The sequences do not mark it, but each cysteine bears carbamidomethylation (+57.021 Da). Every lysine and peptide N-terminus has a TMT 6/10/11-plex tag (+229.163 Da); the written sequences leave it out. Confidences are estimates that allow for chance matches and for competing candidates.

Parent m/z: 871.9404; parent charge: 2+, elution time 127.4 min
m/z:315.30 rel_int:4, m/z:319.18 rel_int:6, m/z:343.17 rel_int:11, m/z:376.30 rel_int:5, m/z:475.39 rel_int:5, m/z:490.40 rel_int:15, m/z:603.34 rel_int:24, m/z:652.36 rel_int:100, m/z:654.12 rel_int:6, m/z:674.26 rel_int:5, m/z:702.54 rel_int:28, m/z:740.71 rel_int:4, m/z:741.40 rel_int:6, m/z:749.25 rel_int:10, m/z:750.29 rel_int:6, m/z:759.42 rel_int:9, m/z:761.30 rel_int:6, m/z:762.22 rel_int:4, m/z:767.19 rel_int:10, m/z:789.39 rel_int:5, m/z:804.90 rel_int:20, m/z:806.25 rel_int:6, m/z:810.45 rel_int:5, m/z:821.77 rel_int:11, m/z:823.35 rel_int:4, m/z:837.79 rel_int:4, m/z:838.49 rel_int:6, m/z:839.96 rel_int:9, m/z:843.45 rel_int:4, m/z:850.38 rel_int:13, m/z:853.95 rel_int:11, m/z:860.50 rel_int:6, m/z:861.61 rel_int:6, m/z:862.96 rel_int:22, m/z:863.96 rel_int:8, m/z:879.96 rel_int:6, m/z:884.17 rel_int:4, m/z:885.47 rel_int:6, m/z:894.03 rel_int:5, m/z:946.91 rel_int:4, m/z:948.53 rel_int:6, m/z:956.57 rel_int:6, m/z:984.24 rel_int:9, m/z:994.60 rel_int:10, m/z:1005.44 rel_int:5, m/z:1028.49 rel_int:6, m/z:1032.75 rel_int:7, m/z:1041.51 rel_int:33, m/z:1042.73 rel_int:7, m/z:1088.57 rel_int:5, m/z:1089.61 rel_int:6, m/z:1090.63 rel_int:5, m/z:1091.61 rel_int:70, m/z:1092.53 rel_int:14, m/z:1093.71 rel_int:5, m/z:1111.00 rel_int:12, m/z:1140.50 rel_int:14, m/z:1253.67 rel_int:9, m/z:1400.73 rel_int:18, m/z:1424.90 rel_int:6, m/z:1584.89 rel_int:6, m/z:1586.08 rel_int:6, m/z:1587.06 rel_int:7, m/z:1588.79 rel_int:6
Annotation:
319.18 → y3
652.36 → y6
767.19 → y7
984.24 → y9
1041.51 → y10
1140.50 → y11
1253.67 → y12
1400.73 → y13
343.17 → b1
490.40 → b2
603.34 → b3
702.54 → b4
759.42 → b5
1091.61 → b8
1424.90 → b11
749.25 → y7-H2O
741.40 → b5-H2O
315.30 → a1
948.53 → a7
862.96 → p-H2O²⁺
1092.53 → b8 isotope
Proposed peptides: {"IFLVGGCDGFEGSR": "very strong, 99%"}
PTMs: only the fixed ones; Chemical formula: C74[13C]4H120N19[15N]O23S; Matched intensity: 60%; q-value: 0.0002; Precursor neutral mass: 1741.866 Da; Residues whose order the peaks leave open: G6-C7, G9-E11, G12-R14

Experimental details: Sample source (organism): Paratrimastix pyriformis. Experimental condition: material: cells; tmt channels: differential centrifugation subcellular fractions (LOPIT). Enzymatic digestion was performed using trypsin. Instrument: Orbitrap Fusion; fragmentation: CID. Fragment tolerance: 0.5 m/z.